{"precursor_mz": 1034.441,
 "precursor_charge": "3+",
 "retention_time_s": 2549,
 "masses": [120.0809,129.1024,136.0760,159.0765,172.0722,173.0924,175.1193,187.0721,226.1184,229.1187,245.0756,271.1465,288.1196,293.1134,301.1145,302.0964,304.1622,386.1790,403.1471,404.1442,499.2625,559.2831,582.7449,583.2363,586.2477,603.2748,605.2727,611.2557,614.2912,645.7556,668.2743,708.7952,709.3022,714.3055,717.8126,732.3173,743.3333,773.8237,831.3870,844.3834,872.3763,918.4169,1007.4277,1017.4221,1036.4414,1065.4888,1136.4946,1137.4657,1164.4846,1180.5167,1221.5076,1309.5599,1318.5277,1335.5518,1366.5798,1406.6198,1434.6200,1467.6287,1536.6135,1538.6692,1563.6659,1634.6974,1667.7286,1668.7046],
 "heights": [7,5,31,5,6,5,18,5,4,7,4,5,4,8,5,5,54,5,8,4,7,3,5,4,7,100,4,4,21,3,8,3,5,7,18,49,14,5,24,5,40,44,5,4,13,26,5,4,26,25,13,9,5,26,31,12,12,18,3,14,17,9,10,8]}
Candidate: NRDLDEEYEGNVEATGEDFSVEPSDER
How sure: secure
Modifications: none | Formula: C127H189N35O56 | Monoisotopic mass: 3100.3017 Da | Intensity explained: 91% | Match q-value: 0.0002 | Observed mass: 3100.301 Da
Ions assigned: 603.2748 = y5, 304.1622 = y2, 732.3173 = y6, 918.4169 = y8, 872.3763 = b7, 136.0760 = imm Y, 1366.5798 = y12, 1164.4846 = b9, 1065.4888 = y9, 1335.5518 = b11, 1180.5167 = y10, 831.3870 = y7, 614.2912 = b5, 1467.6287 = y13, 717.8126 = b12 2+, 175.1193 = y1, 1563.6659 = b13, 1538.6692 = y14, 743.3333 = b6, 1221.5076 = b10, 1434.6200 = b12, 1406.6198 = a12, 1634.6974 = b14, 1309.5599 = y11, 293.1134 = int. EY, 668.2743 = b11 2+, 403.1471 = int. TGED, 229.1187 = int. DL, 714.3055 = y6-H2O, 586.2477 = y5-NH3, 120.0809 = imm F, 499.2625 = b4, 172.0722 = int. GN, 1136.4946 = a9, 302.0964 = int. GED, 582.7449 = b9 2+, 1318.5277 = b11-NH3, 301.1145 = int. EGN, 159.0765 = int. TG, 844.3834 = a7, 173.0924 = int. AT, 709.3022 = b12-NH3 2+, 386.1790 = b3, 187.0721 = int. EG, 773.8237 = b13-NH3 2+, 611.2557 = b10 2+, 288.1196 = int. TGE, 1017.4221 = b8-H2O, 245.0756 = int. DE

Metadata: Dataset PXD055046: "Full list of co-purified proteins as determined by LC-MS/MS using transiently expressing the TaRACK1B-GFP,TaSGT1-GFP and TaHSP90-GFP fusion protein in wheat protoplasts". This sample is of Triticum aestivum origin. Sample conditions: material: protoplasts; genotype: transient expression of TaSGT1-GFP; treatment: bait TaSGT1-GFP; time: 16 h after transfection; extract: immunoprecipitation eluate. Proteolysis was carried out with trypsin. The experiment used HCD for fragmentation.